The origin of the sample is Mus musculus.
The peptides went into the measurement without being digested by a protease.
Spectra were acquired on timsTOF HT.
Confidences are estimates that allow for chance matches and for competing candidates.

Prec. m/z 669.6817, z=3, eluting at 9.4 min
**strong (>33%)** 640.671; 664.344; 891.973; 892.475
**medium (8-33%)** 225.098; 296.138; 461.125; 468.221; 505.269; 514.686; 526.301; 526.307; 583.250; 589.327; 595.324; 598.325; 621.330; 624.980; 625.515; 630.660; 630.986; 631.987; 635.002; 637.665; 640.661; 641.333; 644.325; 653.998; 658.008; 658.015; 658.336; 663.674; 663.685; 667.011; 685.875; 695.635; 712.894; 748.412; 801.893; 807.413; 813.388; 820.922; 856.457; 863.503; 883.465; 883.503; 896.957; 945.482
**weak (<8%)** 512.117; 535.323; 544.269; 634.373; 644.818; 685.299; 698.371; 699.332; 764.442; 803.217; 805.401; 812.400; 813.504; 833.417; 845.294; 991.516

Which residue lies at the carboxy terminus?
V, that is, valine.

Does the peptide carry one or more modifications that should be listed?
Modifications to report: none.

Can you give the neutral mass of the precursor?
With 1.00728 as the proton mass, (m/z − 1.00728) × 3 = 2006.023 Da.

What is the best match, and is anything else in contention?
SHADTATKSGSTTKNRFVV - high

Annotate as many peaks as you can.
225.098: b2+
296.138: b3+
526.301: y9++
583.250: b6+
589.327: y11-H2O++
598.325: y11++
634.373: y5+
640.671: y18+++
663.674: parent-H2O+++
712.894: y13++
748.412: y14++
812.400: b8+
813.388: b16-H2O++
856.457: y16++
863.503: y7+
883.465: y17-NH3++
891.973: y17++
892.475: y17++ isotope
945.482: b18++